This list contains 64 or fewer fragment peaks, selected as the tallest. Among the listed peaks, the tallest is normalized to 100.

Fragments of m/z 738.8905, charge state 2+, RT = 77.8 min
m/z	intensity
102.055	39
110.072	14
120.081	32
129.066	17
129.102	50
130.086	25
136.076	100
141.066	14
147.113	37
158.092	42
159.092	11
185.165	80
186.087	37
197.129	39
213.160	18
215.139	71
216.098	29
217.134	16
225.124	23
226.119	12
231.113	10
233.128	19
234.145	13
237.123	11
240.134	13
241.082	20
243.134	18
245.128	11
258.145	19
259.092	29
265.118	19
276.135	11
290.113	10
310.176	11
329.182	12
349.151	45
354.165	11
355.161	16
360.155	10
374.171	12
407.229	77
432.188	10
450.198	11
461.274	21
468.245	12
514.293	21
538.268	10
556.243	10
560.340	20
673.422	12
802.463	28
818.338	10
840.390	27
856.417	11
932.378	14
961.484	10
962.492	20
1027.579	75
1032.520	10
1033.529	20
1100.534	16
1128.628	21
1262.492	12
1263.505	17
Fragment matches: immonium E at 102.055, y1-H2O at 129.102, y1-NH3 at 130.086, immonium Y at 136.076, y1 at 147.113, a2 at 158.092, b2 at 186.087, y2 at 234.145, int. GIS-H2O at 240.134, int. GIS at 258.145, b3 at 349.151, int. PQE at 355.161, b4-H2O at 432.188, b4 at 450.198, y5 at 461.274, int. PQEI at 468.245, y10++ at 514.293, y6 at 560.340, y7 at 673.422, y8 at 802.463, y10 at 1027.579, y11 at 1128.628
Best hit: NAYTPQEIVGGISK (confidence 99%)
Chemical formula: C65H105N17O22; Mass error: +3.0 ppm; Matched intensity: 44%; Order not fixed by the main ion series: N1-A2, P5-Q6, G10-I12
Looks chimeric with: LVDSQNFDDYMK (2+), giving b2 at 213.160, y4 at 556.243, y6 at 818.338, y7 at 932.378, y10 at 1262.492

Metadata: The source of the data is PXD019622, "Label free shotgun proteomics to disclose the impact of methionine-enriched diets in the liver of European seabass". Origin (species): Dicentrarchus labrax. The sample: material: liver; time: 85 days of feeding. Protein cleavage by trypsin. Acquisition instrument: Q Exactive.